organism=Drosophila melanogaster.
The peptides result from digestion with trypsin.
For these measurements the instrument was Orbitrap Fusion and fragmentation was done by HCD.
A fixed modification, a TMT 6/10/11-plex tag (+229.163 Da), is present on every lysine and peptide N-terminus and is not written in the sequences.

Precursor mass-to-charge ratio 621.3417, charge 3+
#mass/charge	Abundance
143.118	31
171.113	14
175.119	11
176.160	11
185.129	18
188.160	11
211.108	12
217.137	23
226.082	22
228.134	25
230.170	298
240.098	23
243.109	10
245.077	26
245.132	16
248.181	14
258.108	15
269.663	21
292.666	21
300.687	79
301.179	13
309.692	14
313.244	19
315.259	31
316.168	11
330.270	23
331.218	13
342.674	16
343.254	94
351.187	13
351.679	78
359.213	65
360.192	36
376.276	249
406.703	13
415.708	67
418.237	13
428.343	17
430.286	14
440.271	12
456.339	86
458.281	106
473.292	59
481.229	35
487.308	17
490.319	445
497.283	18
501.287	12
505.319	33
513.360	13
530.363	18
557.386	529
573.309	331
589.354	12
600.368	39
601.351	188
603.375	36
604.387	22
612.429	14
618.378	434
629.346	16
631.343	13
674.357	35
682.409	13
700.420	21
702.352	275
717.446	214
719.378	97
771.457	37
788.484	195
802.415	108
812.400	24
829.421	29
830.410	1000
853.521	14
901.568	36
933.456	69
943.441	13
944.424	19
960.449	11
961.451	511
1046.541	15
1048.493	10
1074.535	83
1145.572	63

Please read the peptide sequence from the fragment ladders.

Charge 3+ and m/z 621.3417 put the neutral mass of the precursor at 1861.003 Da.

Series: y; read from: C-terminus; start: water plus a proton (19.018):
y1 376.276: +357.258 = K(+229.16)
y2 490.319: +114.043 = N
y3 618.378: +128.059 = Q
y4 717.446: +99.068 = V
y5 788.484: +71.038 = A
y6 901.568: +113.084 = L/I
Between the last y ion and the whole peptide (MH+): 960.44 = a gap of unknown composition

With a proton (1.007) as the starting point, the b ladder from the N-terminus reads:
b1 359.213: +358.206 = E with the terminal +229.16
b2 458.281: +99.068 = V
b3 573.309: +115.028 = D
b4 702.352: +129.043 = E
b5 830.410: +128.058 = Q
b6 961.451: +131.041 = M
b7 1074.535: +113.084 = L/I
b8 1145.572: +71.037 = A

Spectrum assigned to EVDEQMLAVQNK (calc. 1861.002 Da). These steps cannot tell L from I.

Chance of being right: 0.99
Peak assignments: 143.118 = AV-CO internal; 171.113 = AV internal; 185.129 = LA internal; 217.137 = ML-CO internal; 228.134 = VQ internal; 230.170 = tag ion; 240.098 = EQ-H2O internal; 243.109 = QN internal; 245.077 = DE internal; 245.132 = ML internal; 258.108 = EQ internal; 301.179 = y3-NH3++; 309.692 = y3++; 316.168 = MLA internal; 331.218 = a1; 359.213 = b1; 376.276 = y1; 430.286 = a2; 440.271 = b2-H2O; 458.281 = b2; 473.292 = y2-NH3; 490.319 = y2; 573.309 = b3; 600.368 = y3-H2O; 601.351 = y3-NH3; 618.378 = y3; 674.357 = a4; 700.420 = y4-NH3; 702.352 = b4; 717.446 = y4; 771.457 = y5-NH3; 788.484 = y5; 802.415 = a5; 812.400 = b5-H2O; 830.410 = b5; 901.568 = y6; 933.456 = a6; 943.441 = b6-H2O; 944.424 = b6-NH3; 961.451 = b6; 1046.541 = a7; 1074.535 = b7; 1145.572 = b8